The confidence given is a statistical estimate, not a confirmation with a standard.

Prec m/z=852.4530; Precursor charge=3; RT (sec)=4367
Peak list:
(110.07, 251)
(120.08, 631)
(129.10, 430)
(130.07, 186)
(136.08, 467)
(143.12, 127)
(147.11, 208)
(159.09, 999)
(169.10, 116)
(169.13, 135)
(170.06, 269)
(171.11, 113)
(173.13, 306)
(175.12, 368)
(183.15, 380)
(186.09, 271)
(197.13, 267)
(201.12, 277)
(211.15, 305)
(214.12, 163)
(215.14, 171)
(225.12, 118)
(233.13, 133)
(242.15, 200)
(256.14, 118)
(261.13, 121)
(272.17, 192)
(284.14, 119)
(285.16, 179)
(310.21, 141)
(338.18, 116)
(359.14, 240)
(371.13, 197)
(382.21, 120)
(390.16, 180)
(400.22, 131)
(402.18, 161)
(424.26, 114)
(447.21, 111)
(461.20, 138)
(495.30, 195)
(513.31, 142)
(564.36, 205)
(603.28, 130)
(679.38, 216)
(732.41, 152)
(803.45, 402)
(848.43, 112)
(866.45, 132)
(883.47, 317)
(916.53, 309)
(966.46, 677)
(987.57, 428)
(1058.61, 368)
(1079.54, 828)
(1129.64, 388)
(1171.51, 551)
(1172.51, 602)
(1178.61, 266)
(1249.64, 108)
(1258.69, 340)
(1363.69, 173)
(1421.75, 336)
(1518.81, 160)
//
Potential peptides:
1) AAVSALQNQPIVNAVIDGDDIIYR: firm
Modified residues: none
Calculated monoisotopic mass: 2554.3391 Da
Explained intensity: 30%
Annotated peaks: y9 at 1079.54, y8 at 966.46, immonium Y at 136.08, y1 at 175.12, b9 at 883.47, y10 at 1178.61, y5 at 679.38, y4 at 564.36, b3 at 242.15, b6-18 at 495.30, VNA internal at 285.16, y12 at 1363.69, b6 at 513.31, PIV internal at 310.21, b9-17 at 866.45, b5 at 400.22, b5-18 at 382.21, y2 at 338.18, PIVN internal at 424.26, y11 at 1249.64
Further peaks fit a co-eluting peptide: WPYEAAALAFEAIPR, charge 2, m/z 852.94; its peaks: y2 at 272.17, b2 at 284.14, b3 at 447.21, y6 at 732.41, y7 at 803.45, y8 at 916.53, y9 at 987.57, y10 at 1058.61, y11 at 1129.64, y12 at 1258.69, y13 at 1421.75, y14 at 1518.81

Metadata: The digesting enzyme was trypsin. Fragmentation used: HCD.